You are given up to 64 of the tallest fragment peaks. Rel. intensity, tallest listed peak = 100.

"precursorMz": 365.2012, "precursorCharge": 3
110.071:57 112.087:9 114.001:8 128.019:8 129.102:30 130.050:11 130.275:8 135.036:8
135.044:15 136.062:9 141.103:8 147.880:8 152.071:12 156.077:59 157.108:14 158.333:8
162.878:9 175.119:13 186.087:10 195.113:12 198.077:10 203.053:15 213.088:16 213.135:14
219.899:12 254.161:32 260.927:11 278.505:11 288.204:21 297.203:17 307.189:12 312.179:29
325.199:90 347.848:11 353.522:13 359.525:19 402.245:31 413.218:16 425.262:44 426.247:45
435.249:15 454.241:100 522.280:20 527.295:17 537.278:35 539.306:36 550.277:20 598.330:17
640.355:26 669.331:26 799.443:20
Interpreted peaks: {"y1 +H": 156.077, "y2 +R": 312.179, "y3 +L": 425.262, "y3^2+": 213.135, "y4 +N": 539.306, "y5 +T": 640.355, "b2 +RP": 254.161, "b3 +A": 325.199, "b4 +E": 454.241, "b6 +TN": 669.331, "y4-17": 522.280, "b3-18": 307.189, "b5-18": 537.278, "a3": 297.203, "a4": 426.247, "precursor-17^3+": 359.525, "imm H": 110.071, "imm R-17": 112.087}
Likeliest peptide: RPAETNLRH - very high
PTMs: none | Elemental formula: C45H76N18O14 | Share of listed intensity explained: 60% | Bond coverage: 7 of 8 | Residues whose order the peaks leave open: R1-P2

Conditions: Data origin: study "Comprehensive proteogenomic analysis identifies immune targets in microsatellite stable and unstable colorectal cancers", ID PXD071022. Taxon: Homo sapiens. The sample: material: primary tumor tissue (colon); clinical group: colorectal adenocarcinoma; extract: HLA class I peptides (W6/32 immunoprecipitation). No protease digestion was performed before the peptides were measured. Spectra from Orbitrap Ascend.